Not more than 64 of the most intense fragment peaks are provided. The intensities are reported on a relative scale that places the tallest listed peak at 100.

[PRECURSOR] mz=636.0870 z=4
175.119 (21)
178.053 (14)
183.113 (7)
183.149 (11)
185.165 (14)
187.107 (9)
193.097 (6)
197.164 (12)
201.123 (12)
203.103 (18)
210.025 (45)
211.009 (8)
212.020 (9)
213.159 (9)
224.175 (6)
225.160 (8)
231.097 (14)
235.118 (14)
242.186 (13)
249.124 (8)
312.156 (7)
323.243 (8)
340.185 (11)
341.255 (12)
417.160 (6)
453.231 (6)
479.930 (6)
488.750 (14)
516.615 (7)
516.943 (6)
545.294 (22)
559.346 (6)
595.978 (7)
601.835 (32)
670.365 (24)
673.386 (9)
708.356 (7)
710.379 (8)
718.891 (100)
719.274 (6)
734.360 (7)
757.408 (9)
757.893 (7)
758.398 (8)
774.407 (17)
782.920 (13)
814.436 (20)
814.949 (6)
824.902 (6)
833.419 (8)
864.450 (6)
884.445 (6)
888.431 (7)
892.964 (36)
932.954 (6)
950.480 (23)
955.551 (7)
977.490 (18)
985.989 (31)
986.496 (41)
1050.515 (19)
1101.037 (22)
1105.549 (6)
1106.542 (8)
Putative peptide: KLVTEADGYQPHLIAPEQGYRR, probability 99%
Modifications: none; Molecular formula: C113H177N33O34; Theoretical neutral mass: 2540.3136 Da; Explained intensity: 73%; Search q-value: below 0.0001; Observed mass: 2540.319 Da; Order not shown by the fragments: K1-L2, P16-E17, Q18-R21
Fragment annotation: 175.119 y1 | 183.113 int(VT-H2O) | 185.165 int(LV-CO) | 201.123 int(VT) | 203.103 int(TE-CO) | 213.159 int(LV) | 224.175 b2-H2O | 225.160 b2-NH3 | 231.097 int(TE) | 235.118 int(PH) | 242.186 b2 | 323.243 b3-H2O | 340.185 y5++ | 341.255 b3 | 417.160 int(TEAD) | 453.231 y7++ | 488.750 y8++ | 545.294 y9++ | 601.835 y10++ | 670.365 y11++ | 710.379 y12-NH3++ | 718.891 y12++ | 734.360 y19+++ | 757.408 b7 | 774.407 b14-H2O++ | 782.920 y13++ | 814.436 b8 | 864.450 y14++ | 884.445 y15-NH3++ | 888.431 y7-NH3 | 892.964 y15++ | 950.480 y16++ | 977.490 b9 | 985.989 y17++ | 986.496 y17++ M+1 | 1050.515 y18++ | 1101.037 y19++ | 1105.549 b10

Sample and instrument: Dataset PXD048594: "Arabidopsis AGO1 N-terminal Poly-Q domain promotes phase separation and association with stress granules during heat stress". Sample origin: Arabidopsis thaliana. The sample: material: seedlings, GFP immunoprecipitate. Proteolytic enzyme: trypsin. MS instrument: Q Exactive Plus.